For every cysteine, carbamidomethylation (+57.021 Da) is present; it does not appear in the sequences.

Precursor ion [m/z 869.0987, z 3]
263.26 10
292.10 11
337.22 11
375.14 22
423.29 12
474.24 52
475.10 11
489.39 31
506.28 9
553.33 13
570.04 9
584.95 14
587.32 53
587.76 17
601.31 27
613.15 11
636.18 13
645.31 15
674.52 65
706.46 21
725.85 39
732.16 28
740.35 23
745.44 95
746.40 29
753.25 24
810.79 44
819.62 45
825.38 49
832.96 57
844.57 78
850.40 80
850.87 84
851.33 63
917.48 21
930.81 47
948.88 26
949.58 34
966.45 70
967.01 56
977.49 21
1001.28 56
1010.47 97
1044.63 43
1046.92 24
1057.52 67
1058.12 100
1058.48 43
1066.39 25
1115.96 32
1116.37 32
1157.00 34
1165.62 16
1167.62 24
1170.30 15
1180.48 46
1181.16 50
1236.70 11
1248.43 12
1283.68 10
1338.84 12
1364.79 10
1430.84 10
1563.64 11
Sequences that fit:
1. SWDLVKVDDEGDMASLVASIVEAR (very likely)
Theoretical neutral mass: 2604.2741 Da
Cleavages seen: 9 of 23
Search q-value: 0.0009
Neutral mass: 2604.274 Da
Order taken from the database: S1-V5, K6-A14, S15-L16, A23-R24
Marked peaks:
* 375.14 = y(3)+
* 474.24 = y(4)+
* 475.10 = y(4)+ M+1
* 587.32 = y(5)+
* 601.31 = b(5)+
* 674.52 = y(6)+
* 745.44 = y(7)+
* 746.40 = y(7)+ M+1
* 844.57 = y(8)+
* 930.81 = b(17)++
* 966.45 = b(18)++
* 1044.63 = y(10)+
* 1057.52 = b(20)-H2O++
* 1066.39 = b(20)++
* 1115.96 = b(21)++
* 1180.48 = b(22)++

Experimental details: Organism of origin: Saccharomyces cerevisiae. The sample: material: Rad3-protein A immunoprecipitate (TFIIH) from whole-cell extract; medium: CSM minus leucine; extract: IgG pull-down, TEV elution, trypsin digest. The proteins had been digested by trypsin. Instrument: Orbitrap Eclipse. Low-resolution MS/MS; allow 0.5 m/z on fragment masses.